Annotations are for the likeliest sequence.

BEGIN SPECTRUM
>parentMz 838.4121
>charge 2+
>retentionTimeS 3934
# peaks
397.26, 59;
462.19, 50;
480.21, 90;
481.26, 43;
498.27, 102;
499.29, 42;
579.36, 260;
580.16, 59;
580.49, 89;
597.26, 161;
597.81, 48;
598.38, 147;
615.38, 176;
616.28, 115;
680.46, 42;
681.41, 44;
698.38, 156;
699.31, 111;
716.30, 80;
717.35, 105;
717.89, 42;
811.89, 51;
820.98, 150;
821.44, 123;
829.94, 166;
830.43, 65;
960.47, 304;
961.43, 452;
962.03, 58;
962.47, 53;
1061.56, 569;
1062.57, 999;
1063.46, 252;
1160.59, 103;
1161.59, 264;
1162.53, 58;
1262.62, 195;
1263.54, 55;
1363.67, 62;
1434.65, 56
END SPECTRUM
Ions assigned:
960.47 y(8)
1061.56 y(9) +T
1160.59 y(10) +V
717.35 y(13)++ +ATT
615.38 b(6)
716.30 b(7) +T
397.26 b(4)-H2O
498.27 b(5)-H2O
597.26 b(6)-H2O
698.38 b(7)-H2O
Call: EIATTVTPDEELTEK
How sure: 90%
Chemical formula: C71H118N16O30; Calculated monoisotopic mass: 1674.8200 Da; Precursor mass error: -6.2 ppm; Intensity explained: 30%; Backbone bonds with an ion: 4 of 14; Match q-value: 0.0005; Taxon: Prymnesium parvum; Measured neutral mass: 1674.810 Da; Stretches of unproven order: E1-I2, A3-T5, P8-K15

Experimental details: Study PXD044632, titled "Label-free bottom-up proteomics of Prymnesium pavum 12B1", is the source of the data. Biological source: Prymnesium parvum. Experimental condition: strain: 12B1; material: lyophilized cell pellet; extract: tryptic peptides (urea/SDS lysate). Proteins were proteolysed with trypsin. The peptide ions were fragmented by CID; the mass spectrometer was Orbitrap Fusion. Fragment tolerance: 0.5 m/z.